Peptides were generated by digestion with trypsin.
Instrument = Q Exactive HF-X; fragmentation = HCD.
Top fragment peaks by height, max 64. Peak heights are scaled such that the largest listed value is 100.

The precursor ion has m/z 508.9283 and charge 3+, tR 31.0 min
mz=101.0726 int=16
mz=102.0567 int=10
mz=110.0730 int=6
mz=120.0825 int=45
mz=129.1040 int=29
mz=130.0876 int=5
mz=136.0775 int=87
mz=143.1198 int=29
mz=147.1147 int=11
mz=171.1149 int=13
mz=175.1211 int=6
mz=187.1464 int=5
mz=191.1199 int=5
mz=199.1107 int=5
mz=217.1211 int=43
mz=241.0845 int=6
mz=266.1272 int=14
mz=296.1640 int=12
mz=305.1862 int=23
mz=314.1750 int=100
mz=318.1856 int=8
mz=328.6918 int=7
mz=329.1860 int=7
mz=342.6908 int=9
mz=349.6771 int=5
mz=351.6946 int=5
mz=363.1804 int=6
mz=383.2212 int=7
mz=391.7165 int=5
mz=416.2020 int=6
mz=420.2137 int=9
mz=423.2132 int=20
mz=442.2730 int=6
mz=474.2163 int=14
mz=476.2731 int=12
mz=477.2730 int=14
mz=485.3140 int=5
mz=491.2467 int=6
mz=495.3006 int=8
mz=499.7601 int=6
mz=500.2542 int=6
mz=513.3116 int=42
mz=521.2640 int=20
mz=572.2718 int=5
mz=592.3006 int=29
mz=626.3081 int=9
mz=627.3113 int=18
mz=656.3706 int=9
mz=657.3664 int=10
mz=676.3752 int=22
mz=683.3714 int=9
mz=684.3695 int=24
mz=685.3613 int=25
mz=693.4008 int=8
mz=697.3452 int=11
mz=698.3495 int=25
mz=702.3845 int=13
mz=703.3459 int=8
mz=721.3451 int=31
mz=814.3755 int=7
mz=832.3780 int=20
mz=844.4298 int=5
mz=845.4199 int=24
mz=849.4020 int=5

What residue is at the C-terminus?
K (lysine).

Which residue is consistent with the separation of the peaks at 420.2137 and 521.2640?
For a gap of 101.0503, the match is threonine (T), with residue mass 101.0477.

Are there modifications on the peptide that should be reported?
No, there is none to report.

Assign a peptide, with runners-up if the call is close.
1. KALEAYQEATDGTK (high)

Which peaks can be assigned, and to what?
* 101.0726 = Imm-Q
* 102.0567 = Imm-E
* 129.1040 = y1-H2O
* 130.0876 = y1-NH3
* 136.0775 = Imm-Y
* 147.1147 = y1
* 296.1640 = internal-ALE-H2O
* 305.1862 = y3
* 314.1750 = internal-ALE
* 416.2020 = y8-H2O 2+
* 420.2137 = y4
* 442.2730 = b4
* 485.3140 = a5
* 495.3006 = b5-H2O
* 513.3116 = b5
* 521.2640 = y5
* 592.3006 = y6
* 676.3752 = b6
* 721.3451 = y7
* 832.3780 = y8-NH3
* 849.4020 = y8
Probably mixed in: GLFANEHAR/2 at m/z 507.77, with b2 171.1149, y1 175.1211, b3 318.1856, y3 383.2212, y5 626.3081, y6 697.3452